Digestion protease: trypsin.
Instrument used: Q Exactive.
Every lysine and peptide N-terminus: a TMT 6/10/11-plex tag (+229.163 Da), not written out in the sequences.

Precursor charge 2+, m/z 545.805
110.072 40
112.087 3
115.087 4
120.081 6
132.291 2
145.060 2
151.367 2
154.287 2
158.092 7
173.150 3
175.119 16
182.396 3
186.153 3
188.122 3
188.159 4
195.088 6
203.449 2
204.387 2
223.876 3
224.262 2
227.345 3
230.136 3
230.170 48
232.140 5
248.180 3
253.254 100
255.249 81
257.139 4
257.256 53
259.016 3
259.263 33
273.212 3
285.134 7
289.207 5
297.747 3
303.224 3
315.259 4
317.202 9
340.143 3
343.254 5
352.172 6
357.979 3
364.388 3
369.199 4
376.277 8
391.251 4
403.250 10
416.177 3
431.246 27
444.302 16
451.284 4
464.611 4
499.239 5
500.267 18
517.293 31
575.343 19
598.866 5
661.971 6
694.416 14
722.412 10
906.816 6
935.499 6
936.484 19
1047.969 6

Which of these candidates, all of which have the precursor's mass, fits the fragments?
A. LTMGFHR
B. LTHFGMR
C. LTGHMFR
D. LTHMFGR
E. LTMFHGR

Best fit: E
Matched b and y ions: 4 for A, 3 for B, 3 for C, 4 for D and 7 for E.

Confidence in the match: 98%
Peak identities: whole tag = 230.170, imm H = 110.072, b3 = 575.343, y1 = 175.119, b2 = 444.302, a4 = 694.416, b4 = 722.412, y1-17 = 158.092, y3-17 = 352.172, imm F = 120.081, y4-17 = 499.239, y2 = 232.140, b1 = 343.254, y3 = 369.199, a1 = 315.259, imm R-17 = 112.087